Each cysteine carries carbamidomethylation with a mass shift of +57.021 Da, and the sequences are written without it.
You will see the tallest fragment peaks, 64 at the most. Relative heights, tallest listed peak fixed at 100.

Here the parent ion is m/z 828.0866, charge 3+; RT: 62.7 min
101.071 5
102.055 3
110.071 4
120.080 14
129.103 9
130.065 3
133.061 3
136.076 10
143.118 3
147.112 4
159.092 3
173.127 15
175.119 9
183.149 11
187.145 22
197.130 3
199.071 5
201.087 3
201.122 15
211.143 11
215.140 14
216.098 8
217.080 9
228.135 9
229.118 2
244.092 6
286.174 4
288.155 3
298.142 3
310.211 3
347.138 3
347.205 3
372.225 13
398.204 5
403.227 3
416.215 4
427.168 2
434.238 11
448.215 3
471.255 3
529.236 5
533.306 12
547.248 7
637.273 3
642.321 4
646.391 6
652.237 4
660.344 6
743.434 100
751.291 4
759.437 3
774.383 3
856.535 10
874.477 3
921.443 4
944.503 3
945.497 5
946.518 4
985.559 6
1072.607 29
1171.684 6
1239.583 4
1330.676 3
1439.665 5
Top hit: SLSQMLNFM[Oxidation]DQVSEIPLVSATR (prob. 0.99)
Mods: oxidation on M9
Calculated monoisotopic mass: 2481.2243 Da
Precursor mass error: +5.5 ppm
Order taken from the database: S1-L2, M9-Q11, A20-T21
Fragment matches: y7 743.434, y10 1072.607, a2 173.127, b2 201.122, Imm-F 120.080, y7^2+ 372.225, y5 533.306, int IP 211.143, y4 434.238, int IP-28 183.149, y8 856.535, int SE 217.080, int LN 228.135, y1 175.119, int SQ 216.098, b5 547.248, y9 985.559, y6 646.391, y11 1171.684, int DQ 244.092, b6 660.344, int SE-18 199.071, b5-18 529.236, b4-18 398.204, Imm-Q 101.071, b6-18 642.321, b4 416.215, b8 921.443, Imm-E 102.055, b3 288.155, b7 774.383, y3 347.205, int SQM 347.138, int PLV 310.211

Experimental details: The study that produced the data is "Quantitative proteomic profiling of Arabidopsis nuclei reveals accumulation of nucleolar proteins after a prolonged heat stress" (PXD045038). The sample under study is from Arabidopsis thaliana. Conditions of this sample: strain: Col-0; material: seedling nuclei; time: 15-day-old seedlings; medium: MS medium with 1% sucrose; extract: nuclear protein extract. Protease: trypsin. Note that the instrument was Q Exactive Plus.